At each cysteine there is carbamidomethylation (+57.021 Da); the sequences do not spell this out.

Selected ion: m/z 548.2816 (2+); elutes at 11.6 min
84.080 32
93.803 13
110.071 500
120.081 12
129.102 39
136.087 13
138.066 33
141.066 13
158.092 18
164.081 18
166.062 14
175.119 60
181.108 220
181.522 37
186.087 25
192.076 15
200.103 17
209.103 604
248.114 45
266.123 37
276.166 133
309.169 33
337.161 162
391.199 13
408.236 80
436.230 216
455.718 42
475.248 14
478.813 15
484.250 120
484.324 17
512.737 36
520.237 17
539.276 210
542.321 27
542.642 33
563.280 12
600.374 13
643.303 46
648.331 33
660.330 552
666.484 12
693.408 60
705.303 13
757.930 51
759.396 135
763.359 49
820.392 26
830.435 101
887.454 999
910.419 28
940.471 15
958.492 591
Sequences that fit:
1) HAGAVPASETR (confidence 99%)
Mods: none
Chemical formula: C45H74N16O16
Intensity explained: 85%
Cleavages seen: 8 of 10
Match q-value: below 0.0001
Organism: Toxoplasma gondii
Observed mass: 1094.549 Da
Fragment ions: 887.454 y9 | 209.103 b2 | 958.492 y10 | 660.330 y6 | 110.071 immonium H | 181.108 a2 | 436.230 b5 | 539.276 p-H2O++ | 337.161 b4 | 759.396 y7 | 276.166 y2 | 830.435 y8 | 408.236 a5 | 175.119 y1 | 643.303 y6-NH3 | 248.114 b3-H2O | 266.123 b3 | 309.169 a4 | 820.392 b9 | 158.092 y1-NH3 | 200.103 AGA internal | 563.280 y5

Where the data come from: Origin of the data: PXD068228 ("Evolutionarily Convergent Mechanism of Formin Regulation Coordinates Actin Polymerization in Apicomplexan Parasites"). The sample derives from Toxoplasma gondii ME49. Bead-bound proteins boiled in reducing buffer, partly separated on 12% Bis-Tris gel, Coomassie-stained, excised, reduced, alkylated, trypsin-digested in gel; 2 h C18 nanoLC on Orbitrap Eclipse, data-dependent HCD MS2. The sample: strain: ME49; extract: in-gel tryptic digest. Digestion: trypsin. MS used: Orbitrap Eclipse.